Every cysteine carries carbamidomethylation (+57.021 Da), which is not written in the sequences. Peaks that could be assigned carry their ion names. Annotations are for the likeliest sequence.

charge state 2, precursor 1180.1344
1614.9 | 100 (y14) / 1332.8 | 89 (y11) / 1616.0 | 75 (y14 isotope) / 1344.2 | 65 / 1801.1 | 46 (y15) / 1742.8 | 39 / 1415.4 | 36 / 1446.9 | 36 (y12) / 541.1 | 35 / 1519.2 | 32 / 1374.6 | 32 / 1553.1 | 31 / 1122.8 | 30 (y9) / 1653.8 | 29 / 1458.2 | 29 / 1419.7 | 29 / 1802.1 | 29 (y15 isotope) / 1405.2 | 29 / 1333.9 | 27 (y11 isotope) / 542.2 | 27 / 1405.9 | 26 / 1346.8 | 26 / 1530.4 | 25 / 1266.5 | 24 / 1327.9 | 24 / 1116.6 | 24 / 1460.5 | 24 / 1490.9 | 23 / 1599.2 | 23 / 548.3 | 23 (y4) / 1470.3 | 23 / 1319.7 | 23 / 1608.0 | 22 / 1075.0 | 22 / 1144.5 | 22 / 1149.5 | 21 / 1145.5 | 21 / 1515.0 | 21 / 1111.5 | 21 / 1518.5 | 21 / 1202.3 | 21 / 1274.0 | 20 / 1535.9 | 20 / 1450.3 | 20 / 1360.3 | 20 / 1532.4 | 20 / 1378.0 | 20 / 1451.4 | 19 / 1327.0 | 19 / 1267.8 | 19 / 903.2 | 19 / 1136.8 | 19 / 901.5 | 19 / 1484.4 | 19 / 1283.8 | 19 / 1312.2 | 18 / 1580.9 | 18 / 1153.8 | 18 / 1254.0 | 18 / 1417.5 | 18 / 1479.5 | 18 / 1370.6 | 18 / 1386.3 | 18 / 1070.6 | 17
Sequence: QPAFDWPANPLQYIAVLFLR - high, 90%
Calculated monoisotopic mass: 2358.2525 Da
Error: +0.8 ppm
Matched intensity: 26%
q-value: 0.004
Source protein: Small ribosomal subunit protein mS39 (Ptcd3, Q14C51)
Location: 566-585
Organism: Mus musculus
Stretches of unproven order: Q1-D5, P7-A8, P10-L11, Q12-V16, L17-R20

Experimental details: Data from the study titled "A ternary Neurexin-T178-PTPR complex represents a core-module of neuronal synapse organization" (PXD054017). The study's record names Mus musculus and Rattus norvegicus. Conditions of this sample: material: brain membrane fraction; treatment: affinity purification with anti-NRX1-3; method: Orbitrap Elite, CID top10. The peptides come from proteins digested with trypsin. The fragment scans are low resolution (about ±0.5 m/z).